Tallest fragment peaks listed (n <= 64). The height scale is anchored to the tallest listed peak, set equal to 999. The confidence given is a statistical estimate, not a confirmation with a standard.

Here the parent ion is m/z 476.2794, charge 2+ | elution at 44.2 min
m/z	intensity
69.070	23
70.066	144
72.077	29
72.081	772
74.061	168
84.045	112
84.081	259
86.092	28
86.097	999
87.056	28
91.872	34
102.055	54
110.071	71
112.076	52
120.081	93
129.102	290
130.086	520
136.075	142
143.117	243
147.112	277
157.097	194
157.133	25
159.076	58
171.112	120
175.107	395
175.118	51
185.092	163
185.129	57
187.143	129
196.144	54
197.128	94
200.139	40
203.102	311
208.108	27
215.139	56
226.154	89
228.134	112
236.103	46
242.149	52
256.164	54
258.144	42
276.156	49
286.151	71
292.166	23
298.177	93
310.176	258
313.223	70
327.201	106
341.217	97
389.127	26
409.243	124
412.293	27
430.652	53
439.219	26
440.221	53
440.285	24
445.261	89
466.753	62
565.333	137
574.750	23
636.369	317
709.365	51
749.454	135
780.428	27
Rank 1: KAVLTEYK, probability 75%; TITLNVYK, probability 10%
Interpreted peaks (first sequence): 147.112 y1, 310.176 y2, 439.219 y3, 200.139 b2, 412.293 b4, 129.102 y1-H2O, 130.086 y1-NH3, 292.166 y2-H2O, 72.081 immonium V, 74.061 immonium T, 84.045 immonium E-H2O, 84.081 immonium K-NH3, 86.097 immonium L/I, 102.055 immonium E, 136.075 immonium Y

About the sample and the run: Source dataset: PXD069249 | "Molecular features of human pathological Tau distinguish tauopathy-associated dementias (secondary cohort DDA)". The sample was obtained from Homo sapiens. Pathological Tau was isolated from post-mortem brain tissue of people with different tauopathies to find disease-specific molecular features. This subset compares progressive supranuclear palsy, corticobasal degeneration and Pick's disease in one brain region (Brodmann area 39). Experimental condition: material: brain tissue, Brodmann area 39; extract: sarkosyl-insoluble fraction; clinical group: progressive supranuclear palsy. The peptides result from digestion with trypsin. Measured on Q Exactive HF (HCD).